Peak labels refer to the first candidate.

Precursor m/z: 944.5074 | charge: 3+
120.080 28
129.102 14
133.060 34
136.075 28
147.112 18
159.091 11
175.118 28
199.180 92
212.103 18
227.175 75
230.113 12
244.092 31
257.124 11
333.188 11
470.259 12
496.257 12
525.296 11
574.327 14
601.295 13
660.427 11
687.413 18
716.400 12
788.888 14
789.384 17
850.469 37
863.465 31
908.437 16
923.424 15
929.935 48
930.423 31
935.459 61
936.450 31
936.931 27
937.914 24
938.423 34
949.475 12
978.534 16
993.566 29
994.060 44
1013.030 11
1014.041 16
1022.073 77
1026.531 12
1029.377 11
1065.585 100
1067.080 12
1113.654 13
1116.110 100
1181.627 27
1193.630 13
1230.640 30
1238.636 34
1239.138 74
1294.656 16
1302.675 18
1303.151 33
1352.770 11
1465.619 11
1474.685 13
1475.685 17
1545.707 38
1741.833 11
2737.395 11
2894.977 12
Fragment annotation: 147.112 [y1+], 333.188 [y2+], 496.257 [y3+], 993.566 [y17++], 1022.073 [y18++], 1065.585 [y19++], 1116.110 [y20++], 1181.627 [y21++], 1238.636 [y22++], 1303.151 [y23++], 227.175 [b2+], 470.259 [b4+], 601.295 [b5+], 789.384 [b7+], 129.102 [y1-H2O+], 1294.656 [y23-NH3++], 199.180 [a2+], 244.092 [internal-EN], 136.075 [imm(Y)], 159.091 [imm(W)], 994.060 [y17++ 13C], 1239.138 [y22++ 13C]
ID: LIENMTSGPSLALVLLRDNGLQYWK [0.90]
Calculated monoisotopic mass: 2830.5051 Da | Mass error: -1.7 ppm | Cleavages seen: 10 of 24 | Organism: Homo sapiens

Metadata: Biological source: Homo sapiens. The protease used was trypsin. Fragmentation method: HCD.